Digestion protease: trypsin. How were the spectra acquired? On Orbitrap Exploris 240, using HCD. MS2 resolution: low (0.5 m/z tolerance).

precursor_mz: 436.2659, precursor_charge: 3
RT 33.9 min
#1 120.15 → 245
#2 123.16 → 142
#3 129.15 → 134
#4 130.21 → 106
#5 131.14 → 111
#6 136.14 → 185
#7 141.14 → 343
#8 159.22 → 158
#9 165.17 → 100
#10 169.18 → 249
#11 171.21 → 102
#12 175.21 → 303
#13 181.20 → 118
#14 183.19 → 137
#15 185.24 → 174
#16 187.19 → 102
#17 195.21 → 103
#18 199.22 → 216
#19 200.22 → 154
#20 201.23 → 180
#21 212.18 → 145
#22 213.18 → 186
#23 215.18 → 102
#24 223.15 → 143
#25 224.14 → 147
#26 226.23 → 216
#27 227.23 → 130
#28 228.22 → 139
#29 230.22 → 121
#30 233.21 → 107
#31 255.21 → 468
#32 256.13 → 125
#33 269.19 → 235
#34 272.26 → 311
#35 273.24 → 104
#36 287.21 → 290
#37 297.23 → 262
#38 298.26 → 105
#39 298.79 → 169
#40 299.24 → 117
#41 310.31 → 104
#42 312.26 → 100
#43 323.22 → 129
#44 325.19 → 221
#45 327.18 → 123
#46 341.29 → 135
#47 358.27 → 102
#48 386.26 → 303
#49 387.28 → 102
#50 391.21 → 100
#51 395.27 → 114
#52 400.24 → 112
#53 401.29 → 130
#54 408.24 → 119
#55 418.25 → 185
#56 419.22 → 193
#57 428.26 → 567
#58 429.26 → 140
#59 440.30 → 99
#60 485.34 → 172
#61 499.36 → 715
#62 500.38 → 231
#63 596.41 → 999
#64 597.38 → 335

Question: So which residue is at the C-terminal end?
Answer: R, that is, arginine.

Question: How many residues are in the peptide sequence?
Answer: It has 13 residues.

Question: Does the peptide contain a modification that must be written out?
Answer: No, none.

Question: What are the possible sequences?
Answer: GTQVVIIPAGVPR (99%)

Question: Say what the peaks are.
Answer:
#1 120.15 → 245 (?)
#2 123.16 → 142 (?)
#3 129.15 → 134 (?)
#4 130.21 → 106 (?)
#5 131.14 → 111 (a2)
#6 136.14 → 185 (?)
#7 141.14 → 343 (b2-H2O)
#8 159.22 → 158 (b2)
#9 165.17 → 100 (?)
#10 169.18 → 249 (?)
#11 171.21 → 102 (?)
#12 175.21 → 303 (y1)
#13 181.20 → 118 (?)
#14 183.19 → 137 (?)
#15 185.24 → 174 (?)
#16 187.19 → 102 (?)
#17 195.21 → 103 (?)
#18 199.22 → 216 (?)
#19 200.22 → 154 (?)
#20 201.23 → 180 (?)
#21 212.18 → 145 (?)
#22 213.18 → 186 (?)
#23 215.18 → 102 (?)
#24 223.15 → 143 (?)
#25 224.14 → 147 (?)
#26 226.23 → 216 (?)
#27 227.23 → 130 (?)
#28 228.22 → 139 (?)
#29 230.22 → 121 (?)
#30 233.21 → 107 (?)
#31 255.21 → 468 (y2-NH3)
#32 256.13 → 125 (?)
#33 269.19 → 235 (b3-H2O)
#34 272.26 → 311 (y2)
#35 273.24 → 104 (?)
#36 287.21 → 290 (b3)
#37 297.23 → 262 (?)
#38 298.26 → 105 (?)
#39 298.79 → 169 (y6^2)
#40 299.24 → 117 (?)
#41 310.31 → 104 (?)
#42 312.26 → 100 (?)
#43 323.22 → 129 (?)
#44 325.19 → 221 (?)
#45 327.18 → 123 (?)
#46 341.29 → 135 (?)
#47 358.27 → 102 (?)
#48 386.26 → 303 (b4)
#49 387.28 → 102 (b4 13C)
#50 391.21 → 100 (?)
#51 395.27 → 114 (?)
#52 400.24 → 112 (?)
#53 401.29 → 130 (?)
#54 408.24 → 119 (?)
#55 418.25 → 185 (?)
#56 419.22 → 193 (?)
#57 428.26 → 567 (y4)
#58 429.26 → 140 (y4 13C)
#59 440.30 → 99 (b9^2)
#60 485.34 → 172 (b5)
#61 499.36 → 715 (y5)
#62 500.38 → 231 (y5 13C)
#63 596.41 → 999 (y6)
#64 597.38 → 335 (y6 13C)